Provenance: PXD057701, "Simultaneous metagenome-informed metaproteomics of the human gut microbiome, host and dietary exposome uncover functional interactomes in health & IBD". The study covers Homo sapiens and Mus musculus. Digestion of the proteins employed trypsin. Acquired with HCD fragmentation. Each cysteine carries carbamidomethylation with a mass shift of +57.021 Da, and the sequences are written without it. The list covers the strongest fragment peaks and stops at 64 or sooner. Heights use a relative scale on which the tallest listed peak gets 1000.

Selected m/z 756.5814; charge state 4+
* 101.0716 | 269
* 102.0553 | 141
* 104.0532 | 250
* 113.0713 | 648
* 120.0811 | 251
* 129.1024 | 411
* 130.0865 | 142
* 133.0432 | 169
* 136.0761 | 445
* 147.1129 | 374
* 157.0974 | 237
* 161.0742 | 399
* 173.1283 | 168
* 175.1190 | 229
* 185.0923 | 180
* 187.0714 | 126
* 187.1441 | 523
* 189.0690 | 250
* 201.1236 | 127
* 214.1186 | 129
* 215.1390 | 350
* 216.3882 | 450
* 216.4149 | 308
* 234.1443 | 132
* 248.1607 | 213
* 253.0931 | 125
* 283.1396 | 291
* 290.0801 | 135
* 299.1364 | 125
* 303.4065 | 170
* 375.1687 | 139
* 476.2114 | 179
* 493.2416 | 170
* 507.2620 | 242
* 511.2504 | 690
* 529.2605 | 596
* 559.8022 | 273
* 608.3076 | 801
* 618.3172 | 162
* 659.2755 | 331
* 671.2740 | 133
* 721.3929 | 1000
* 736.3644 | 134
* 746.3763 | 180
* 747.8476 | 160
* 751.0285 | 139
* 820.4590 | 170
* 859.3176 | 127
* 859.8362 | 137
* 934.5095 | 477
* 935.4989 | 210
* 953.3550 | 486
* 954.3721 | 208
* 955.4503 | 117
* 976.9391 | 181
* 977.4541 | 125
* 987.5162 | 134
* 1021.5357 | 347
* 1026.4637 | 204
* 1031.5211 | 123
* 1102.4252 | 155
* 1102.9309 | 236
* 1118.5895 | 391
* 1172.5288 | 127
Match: GMMCQDHSCKPGQVCEPSGGVLTCVTK, 90%
Chemical formula: C120H199N37O42S6
Intensity explained: 46%
Bonds covered: 10 of 26
Measured neutral mass: 3022.296 Da
Fragment annotation:
147.11: y1+
248.16: y2+
507.26: y4+
608.31: y5+
721.39: y6+
820.46: y7+
934.51: y9+
1021.54: y10+
1118.59: y11+
559.80: y11++
189.07: b2+
953.36: b16++
1102.43: b20++
129.10: y1-H2O+
130.09: y1-NH3+
161.07: a2+
214.12: internal-GGV
283.14: internal-PGQ
299.14: internal-PSGG
375.17: internal-LTC
101.07: imm Q
102.06: imm E
104.05: imm M
133.04: imm C(cam)
1102.93: b20++ iso1